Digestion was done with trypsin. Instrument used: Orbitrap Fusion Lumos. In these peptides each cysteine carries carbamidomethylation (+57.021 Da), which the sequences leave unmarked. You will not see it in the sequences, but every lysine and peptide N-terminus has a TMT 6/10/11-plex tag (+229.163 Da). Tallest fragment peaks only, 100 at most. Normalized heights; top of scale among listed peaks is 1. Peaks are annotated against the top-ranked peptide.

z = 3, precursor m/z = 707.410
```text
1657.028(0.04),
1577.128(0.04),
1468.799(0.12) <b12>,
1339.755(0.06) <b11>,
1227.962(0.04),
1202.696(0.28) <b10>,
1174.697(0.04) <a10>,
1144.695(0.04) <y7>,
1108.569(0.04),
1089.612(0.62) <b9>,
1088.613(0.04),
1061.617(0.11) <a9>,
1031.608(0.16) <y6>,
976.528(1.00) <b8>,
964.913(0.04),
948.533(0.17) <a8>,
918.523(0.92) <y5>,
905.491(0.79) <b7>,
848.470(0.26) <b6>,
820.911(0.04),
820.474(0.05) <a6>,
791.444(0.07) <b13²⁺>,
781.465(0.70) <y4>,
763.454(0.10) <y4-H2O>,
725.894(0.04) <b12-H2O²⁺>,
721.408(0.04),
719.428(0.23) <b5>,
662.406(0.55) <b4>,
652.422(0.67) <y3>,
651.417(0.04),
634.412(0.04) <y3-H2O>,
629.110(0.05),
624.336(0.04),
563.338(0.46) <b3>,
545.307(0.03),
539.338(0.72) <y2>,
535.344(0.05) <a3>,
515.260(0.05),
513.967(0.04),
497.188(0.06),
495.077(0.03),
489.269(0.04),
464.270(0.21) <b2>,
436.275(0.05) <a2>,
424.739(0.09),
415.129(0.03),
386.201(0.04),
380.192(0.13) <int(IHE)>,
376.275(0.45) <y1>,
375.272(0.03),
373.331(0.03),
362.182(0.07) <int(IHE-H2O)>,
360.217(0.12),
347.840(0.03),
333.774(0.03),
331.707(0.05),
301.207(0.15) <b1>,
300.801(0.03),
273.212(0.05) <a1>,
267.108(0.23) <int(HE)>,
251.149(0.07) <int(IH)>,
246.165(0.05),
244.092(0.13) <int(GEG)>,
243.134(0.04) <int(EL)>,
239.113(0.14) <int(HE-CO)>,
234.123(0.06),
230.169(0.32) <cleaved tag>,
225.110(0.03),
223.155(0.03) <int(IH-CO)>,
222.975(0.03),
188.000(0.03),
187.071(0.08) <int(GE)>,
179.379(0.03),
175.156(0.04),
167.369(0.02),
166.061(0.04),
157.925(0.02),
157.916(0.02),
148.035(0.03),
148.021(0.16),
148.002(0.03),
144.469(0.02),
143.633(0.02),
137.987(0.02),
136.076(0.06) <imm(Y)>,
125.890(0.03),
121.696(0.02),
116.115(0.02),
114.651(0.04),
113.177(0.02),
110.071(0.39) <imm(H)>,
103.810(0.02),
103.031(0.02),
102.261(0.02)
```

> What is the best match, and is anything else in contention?
AYVVGEGALIHELYK (99%)

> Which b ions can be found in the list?
b1, b2, b3, b4, b5, b6, b7, b8, b9, b10, b11, b12 and b13.